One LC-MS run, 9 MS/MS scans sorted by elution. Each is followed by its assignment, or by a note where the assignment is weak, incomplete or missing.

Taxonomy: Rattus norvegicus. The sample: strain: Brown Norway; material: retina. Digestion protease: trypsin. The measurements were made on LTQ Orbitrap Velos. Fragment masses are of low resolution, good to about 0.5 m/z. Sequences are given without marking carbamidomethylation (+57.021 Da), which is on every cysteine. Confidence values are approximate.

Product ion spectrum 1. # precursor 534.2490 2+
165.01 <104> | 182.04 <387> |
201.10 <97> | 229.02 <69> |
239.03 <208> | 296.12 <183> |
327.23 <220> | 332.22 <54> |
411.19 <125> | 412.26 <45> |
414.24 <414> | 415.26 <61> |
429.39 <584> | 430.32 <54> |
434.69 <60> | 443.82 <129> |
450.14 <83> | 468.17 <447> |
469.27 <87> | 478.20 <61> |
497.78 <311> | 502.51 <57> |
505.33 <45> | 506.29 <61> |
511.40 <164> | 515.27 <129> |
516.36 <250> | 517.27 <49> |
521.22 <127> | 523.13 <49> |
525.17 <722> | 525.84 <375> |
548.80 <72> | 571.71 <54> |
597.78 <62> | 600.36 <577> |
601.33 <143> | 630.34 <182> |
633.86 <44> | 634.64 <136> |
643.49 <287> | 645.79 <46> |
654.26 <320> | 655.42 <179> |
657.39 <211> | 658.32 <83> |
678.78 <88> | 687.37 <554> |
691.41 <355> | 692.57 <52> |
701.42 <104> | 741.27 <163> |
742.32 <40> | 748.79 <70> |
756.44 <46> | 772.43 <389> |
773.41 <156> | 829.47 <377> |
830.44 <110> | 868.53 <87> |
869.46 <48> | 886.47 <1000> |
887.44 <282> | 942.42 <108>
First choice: RGLSWGDGGY (very strong)
Chemical formula: C47H66N14O15; Explained intensity: 58%; Residues the ladder does not order: R1-L3
Fragment annotation:
182.04 y1
239.03 y2
296.12 y3
411.19 y4
468.17 y5
654.26 y6
741.27 y7
327.23 b3
414.24 b4
600.36 b5
657.39 b6
772.43 b7
829.47 b8
886.47 b9
443.82 b9 2+
450.14 y5-H2O
525.17 precursor-H2O 2+
412.26 y4 isotope
415.26 b4 isotope
469.27 y5 isotope
601.33 b5 isotope
655.42 y6 isotope
658.32 b6 isotope
742.32 y7 isotope
773.41 b7 isotope
830.44 b8 isotope
887.44 b9 isotope

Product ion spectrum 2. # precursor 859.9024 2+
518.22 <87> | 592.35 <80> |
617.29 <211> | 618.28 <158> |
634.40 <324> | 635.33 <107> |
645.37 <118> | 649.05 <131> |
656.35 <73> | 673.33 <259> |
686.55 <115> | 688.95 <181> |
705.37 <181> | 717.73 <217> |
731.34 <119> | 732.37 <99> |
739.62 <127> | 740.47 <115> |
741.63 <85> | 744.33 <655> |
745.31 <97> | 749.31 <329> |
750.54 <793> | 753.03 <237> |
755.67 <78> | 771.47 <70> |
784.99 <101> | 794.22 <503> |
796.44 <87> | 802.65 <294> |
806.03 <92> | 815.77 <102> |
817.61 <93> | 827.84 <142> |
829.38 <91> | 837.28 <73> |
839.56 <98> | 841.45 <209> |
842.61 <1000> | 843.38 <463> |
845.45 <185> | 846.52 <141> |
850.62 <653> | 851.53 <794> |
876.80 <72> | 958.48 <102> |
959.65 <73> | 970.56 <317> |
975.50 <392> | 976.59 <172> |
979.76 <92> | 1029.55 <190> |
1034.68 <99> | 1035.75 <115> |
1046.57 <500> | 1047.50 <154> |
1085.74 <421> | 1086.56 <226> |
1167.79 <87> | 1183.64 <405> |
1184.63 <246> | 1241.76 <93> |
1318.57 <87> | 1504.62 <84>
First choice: DVASYHALLDREESN (very strong)
Chemical formula: C72H111N21O28; Explained intensity: 56%; Residues the ladder does not order: A3-Y5
Fragment annotation:
634.40 y5
749.31 y6
975.50 y8
1046.57 y9
1183.64 y10
592.35 y10 2+
1504.62 y13
753.03 y13 2+
802.65 y14 2+
673.33 b6
744.33 b7
970.56 b9
1241.76 b11
750.54 b13 2+
794.22 b14 2+
617.29 y5-NH3
731.34 y6-H2O
845.45 y7-NH3
958.48 y8-NH3
1029.55 y9-NH3
518.22 b5-H2O
656.35 b6-NH3
645.37 a6
850.62 precursor-H2O 2+
635.33 y5 isotope
745.31 b7 isotope
959.65 y8-NH3 isotope
976.59 y8 isotope
1047.50 y9 isotope
1184.63 y10 isotope

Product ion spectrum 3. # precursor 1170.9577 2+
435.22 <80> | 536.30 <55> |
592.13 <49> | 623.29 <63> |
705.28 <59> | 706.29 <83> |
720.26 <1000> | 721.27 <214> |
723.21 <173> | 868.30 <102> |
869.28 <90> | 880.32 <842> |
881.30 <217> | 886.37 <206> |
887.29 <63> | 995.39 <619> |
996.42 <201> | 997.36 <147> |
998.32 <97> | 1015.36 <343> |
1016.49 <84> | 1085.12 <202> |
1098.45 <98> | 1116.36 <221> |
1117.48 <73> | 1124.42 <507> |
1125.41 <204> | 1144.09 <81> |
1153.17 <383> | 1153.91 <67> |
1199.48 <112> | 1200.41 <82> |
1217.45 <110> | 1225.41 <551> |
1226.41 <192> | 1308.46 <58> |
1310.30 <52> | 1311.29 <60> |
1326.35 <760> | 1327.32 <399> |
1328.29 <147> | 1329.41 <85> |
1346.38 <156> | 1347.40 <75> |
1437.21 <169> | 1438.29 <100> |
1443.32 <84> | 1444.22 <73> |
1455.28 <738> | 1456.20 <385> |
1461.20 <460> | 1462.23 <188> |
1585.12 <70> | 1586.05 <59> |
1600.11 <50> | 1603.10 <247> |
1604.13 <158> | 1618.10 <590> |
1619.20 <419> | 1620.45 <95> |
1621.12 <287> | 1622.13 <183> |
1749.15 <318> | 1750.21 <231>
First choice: GDFSGQMYETTEDCPSTMER (very strong)
Chemical formula: C94H141N25O39S3; Explained intensity: 65%; Residues the ladder does not order: G1-D2, F3-Q6, M18-R20
Fragment annotation:
435.22 y3
536.30 y4
623.29 y5
720.26 y6
880.32 y7
995.39 y8
1124.42 y9
1225.41 y10
1326.35 y11
1455.28 y12
1085.12 y18 2+
592.13 b6
723.21 b7
886.37 b8
1015.36 b9
1116.36 b10
1217.45 b11
1346.38 b12
1308.46 y11-H2O
705.28 b7-H2O
706.29 b7-NH3
868.30 b8-H2O
1098.45 b10-H2O
1199.48 b11-H2O
721.27 y6 isotope
881.30 y7 isotope
887.29 b8 isotope
996.42 y8 isotope
1016.49 b9 isotope
1117.48 b10 isotope
1125.41 y9 isotope
1226.41 y10 isotope
1327.32 y11 isotope
1347.40 b12 isotope
1456.20 y12 isotope

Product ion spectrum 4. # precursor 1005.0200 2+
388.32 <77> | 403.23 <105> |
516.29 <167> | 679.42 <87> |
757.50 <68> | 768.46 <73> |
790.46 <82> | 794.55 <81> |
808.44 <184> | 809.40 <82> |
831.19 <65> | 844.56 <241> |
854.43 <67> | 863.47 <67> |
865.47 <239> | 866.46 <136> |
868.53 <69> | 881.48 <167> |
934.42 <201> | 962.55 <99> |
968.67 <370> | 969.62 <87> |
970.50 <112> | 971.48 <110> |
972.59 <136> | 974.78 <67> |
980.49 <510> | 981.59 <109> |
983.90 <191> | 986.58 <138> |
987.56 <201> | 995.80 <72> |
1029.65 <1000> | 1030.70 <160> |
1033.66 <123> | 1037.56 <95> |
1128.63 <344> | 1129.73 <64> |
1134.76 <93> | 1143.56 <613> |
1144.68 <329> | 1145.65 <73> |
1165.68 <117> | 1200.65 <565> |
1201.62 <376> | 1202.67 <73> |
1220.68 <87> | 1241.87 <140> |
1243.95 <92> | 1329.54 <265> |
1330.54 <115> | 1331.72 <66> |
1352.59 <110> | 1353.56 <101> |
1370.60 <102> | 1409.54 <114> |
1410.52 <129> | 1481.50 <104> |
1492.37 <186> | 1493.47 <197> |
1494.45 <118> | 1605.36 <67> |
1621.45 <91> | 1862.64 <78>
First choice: SPYYQELVGQSQLQLQK (very strong)
Chemical formula: C90H141N23O29; Explained intensity: 34%; Residues the ladder does not order: S1-E6, Q12-L13, L15-K17
Fragment annotation:
388.32 y3
516.29 y4
757.50 y6
844.56 y7
972.59 y8
1029.65 y9
1128.63 y10
1241.87 y11
768.46 b6
881.48 b7
980.49 b8
1037.56 b9
1165.68 b10
863.47 b7-H2O
962.55 b8-H2O
981.59 b8 isotope
1030.70 y9 isotope
1129.73 y10 isotope

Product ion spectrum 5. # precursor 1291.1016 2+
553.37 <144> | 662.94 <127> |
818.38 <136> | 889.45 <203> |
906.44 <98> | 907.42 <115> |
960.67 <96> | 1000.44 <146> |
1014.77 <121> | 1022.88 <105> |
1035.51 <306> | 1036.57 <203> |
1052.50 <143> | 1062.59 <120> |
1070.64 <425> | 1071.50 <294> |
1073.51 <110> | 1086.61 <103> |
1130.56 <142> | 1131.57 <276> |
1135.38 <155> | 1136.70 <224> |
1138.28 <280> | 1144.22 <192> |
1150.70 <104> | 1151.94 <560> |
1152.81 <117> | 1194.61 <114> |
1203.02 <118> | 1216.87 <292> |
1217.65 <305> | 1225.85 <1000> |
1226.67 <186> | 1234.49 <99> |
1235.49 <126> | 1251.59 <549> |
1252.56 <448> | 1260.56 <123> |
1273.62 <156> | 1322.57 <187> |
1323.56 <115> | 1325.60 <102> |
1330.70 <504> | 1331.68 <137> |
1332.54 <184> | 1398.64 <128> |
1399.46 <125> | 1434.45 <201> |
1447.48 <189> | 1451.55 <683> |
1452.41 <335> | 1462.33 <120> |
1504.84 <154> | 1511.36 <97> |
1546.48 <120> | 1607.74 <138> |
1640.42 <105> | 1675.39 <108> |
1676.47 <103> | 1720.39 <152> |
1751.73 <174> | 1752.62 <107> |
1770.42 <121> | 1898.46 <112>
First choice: KYELENEETDAEGNKFLEYFI (very strong)
Chemical formula: C117H169N25O41; Explained intensity: 50%; Residues the ladder does not order: K1-E7, T9-D10, N14-E18
Fragment annotation:
1073.51 y8
1130.56 y9
1330.70 y11
906.44 b7
1035.51 b8
1251.59 b10
1322.57 b11
1451.55 b12
1070.64 b18 2+
1151.94 b19 2+
1225.85 b20 2+
553.37 y4-H2O
889.45 b7-NH3
1234.49 b10-NH3
1136.70 y19-H2O 2+ or b9
1036.57 b8 isotope
1252.56 b10 isotope
1323.56 b11 isotope
1331.68 y11 isotope
1452.41 b12 isotope

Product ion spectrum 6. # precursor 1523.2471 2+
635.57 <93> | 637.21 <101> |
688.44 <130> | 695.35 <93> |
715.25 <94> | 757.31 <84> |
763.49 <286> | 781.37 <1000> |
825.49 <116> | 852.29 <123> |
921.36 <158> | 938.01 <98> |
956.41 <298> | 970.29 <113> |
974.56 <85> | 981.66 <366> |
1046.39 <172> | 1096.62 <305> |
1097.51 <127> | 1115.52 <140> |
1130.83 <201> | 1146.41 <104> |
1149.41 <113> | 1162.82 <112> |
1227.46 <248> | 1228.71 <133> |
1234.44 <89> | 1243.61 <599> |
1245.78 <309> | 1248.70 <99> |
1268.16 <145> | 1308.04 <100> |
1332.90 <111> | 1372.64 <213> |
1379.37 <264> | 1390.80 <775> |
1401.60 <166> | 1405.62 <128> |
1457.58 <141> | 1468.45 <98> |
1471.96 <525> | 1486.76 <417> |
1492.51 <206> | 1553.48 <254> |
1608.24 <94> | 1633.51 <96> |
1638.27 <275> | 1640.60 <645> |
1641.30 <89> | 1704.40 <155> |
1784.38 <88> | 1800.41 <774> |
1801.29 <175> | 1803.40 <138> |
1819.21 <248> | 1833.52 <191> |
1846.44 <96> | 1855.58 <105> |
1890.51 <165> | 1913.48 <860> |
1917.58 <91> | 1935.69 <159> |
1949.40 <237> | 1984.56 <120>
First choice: FNIGGPTSSISALCSYFFDEAPPVLLDK (strong)
Chemical formula: C140H209N31O43S; Explained intensity: 56%; Residues the ladder does not order: F1-I10, S11-A12, P22-K28
Fragment annotation:
781.37 y7
852.29 y8
981.66 y9
1096.62 y10
1243.61 y11
1390.80 y12
1553.48 y13
1640.60 y14
1800.41 y15
1913.48 y16
974.56 b10
1245.78 b13
1405.62 b14
1492.51 b15
763.49 y7-H2O
1372.64 y12-H2O
757.31 b8-NH3
956.41 b10-H2O
1115.52 b12-NH3
1227.46 b13-H2O
1097.51 y10 isotope
1801.29 y15 isotope

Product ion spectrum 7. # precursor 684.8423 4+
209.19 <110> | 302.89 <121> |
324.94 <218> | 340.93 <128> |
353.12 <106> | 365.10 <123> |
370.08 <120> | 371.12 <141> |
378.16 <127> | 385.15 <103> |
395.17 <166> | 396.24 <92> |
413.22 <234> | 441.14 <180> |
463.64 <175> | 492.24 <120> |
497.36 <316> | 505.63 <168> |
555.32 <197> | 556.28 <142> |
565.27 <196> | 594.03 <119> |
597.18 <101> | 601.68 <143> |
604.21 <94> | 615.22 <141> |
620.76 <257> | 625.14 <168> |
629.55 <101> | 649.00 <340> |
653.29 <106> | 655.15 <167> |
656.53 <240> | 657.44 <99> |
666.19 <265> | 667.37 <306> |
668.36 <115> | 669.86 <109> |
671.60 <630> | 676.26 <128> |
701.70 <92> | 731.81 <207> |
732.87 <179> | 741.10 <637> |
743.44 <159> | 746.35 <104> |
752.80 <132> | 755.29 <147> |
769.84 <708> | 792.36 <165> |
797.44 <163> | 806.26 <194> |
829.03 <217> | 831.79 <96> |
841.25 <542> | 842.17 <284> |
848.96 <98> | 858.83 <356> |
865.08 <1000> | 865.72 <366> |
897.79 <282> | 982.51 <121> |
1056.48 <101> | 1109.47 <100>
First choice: none found

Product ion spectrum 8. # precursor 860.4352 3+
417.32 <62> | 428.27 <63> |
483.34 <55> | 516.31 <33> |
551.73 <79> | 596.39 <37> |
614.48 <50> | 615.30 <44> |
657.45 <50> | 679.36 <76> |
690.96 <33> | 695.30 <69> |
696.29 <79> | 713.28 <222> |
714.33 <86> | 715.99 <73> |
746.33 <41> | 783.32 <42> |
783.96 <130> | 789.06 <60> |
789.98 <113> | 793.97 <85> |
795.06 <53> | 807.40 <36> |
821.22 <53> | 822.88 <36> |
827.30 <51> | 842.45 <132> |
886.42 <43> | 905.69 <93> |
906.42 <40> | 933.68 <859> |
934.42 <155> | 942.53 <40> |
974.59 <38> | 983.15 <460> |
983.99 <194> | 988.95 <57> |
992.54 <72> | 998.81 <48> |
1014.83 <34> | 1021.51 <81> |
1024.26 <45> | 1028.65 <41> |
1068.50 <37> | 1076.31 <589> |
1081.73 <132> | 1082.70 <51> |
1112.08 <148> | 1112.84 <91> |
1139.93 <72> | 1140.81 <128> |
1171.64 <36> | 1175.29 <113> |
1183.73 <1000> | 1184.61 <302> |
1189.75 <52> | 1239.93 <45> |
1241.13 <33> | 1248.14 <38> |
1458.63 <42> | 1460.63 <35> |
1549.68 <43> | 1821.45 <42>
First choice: unidentified

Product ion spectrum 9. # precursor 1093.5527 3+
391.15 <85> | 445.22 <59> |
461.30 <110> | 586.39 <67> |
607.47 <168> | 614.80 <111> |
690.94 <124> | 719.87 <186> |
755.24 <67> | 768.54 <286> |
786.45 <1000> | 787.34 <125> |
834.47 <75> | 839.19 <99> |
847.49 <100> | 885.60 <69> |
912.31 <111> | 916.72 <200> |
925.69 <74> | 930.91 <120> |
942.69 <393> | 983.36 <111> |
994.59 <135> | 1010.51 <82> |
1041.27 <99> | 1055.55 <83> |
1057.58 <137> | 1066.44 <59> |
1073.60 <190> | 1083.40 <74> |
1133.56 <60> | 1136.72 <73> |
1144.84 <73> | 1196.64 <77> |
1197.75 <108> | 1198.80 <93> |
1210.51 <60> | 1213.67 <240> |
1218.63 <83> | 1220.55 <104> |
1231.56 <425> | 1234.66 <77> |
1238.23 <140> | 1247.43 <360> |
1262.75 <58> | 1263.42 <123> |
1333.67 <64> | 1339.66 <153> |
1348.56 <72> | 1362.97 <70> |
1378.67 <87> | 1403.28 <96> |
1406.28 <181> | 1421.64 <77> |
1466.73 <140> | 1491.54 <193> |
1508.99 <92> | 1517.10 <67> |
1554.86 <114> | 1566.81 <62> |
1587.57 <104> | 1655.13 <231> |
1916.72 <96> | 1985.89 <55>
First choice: QLQDAGFSLLSAFIYDFCIFGVPEVINSK (strong)
Chemical formula: C153H228N34O44S; Explained intensity: 46%; Residues the ladder does not order: Q1-G6, F7-S8, S11-A12, I14-F17, C18-F20, P23-V25, N27-K29
Fragment annotation:
461.30 y4
786.45 y7
942.69 y9
1333.67 y23 2+
847.49 b8
1073.60 b10
1231.56 b12
1378.67 b13
1916.72 b17
1197.75 b21 2+
1247.43 b22 2+
1466.73 b26 2+
768.54 y7-H2O
925.69 y9-NH3
1055.55 b10-H2O
1213.67 b12-H2O
1238.23 b22-H2O 2+
787.34 y7 isotope